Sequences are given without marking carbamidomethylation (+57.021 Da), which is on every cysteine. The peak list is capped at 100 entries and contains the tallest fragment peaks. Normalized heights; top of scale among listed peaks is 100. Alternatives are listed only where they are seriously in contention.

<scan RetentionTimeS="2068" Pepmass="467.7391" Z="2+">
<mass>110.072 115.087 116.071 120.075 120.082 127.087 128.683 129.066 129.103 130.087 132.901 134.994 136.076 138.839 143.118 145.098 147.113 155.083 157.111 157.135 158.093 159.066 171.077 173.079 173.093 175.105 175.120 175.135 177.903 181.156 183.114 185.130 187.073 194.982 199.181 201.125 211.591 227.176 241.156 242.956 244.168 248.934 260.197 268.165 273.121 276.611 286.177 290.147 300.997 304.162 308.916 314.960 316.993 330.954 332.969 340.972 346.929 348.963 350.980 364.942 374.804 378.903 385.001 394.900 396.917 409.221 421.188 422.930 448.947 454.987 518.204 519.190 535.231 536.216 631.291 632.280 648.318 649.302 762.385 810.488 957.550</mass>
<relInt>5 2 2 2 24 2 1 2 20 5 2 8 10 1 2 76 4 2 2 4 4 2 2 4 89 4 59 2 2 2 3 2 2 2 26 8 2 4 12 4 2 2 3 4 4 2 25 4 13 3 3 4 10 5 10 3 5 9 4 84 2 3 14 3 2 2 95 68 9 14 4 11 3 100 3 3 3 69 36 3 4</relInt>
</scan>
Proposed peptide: TALLN[Deamidated]MDR
Match probability: 0.99
Runners-up: none in contention
Modified residues: deamidation on N5; Theoretical neutral mass: 933.4590 Da; Precursor error: +5.0 ppm; Share of listed intensity explained: 59%; Backbone bonds with an ion: 6 of 7; Organism: Homo sapiens; Residues whose order the peaks leave open: T1-A2
Assignments: 145.098 is a2; 155.083 is b2-H2O; 157.111 is y1-H2O; 157.135 is internal-AL-CO; 158.093 is y1-NH3; 173.093 is b2; 175.120 is y1; 185.130 is internal-AL; 199.181 is internal-LL-CO; 227.176 is internal-LL; 268.165 is b3-H2O; 273.121 is y2-NH3; 286.177 is b3; 290.147 is y2; 421.188 is y3; 518.204 is y4-H2O; 519.190 is y4-NH3; 536.216 is y4; 631.291 is y5-H2O; 632.280 is y5-NH3; 649.302 is y5; 762.385 is y6

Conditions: Source organism: Homo sapiens. Protein cleavage by trypsin. Fragmentation by HCD.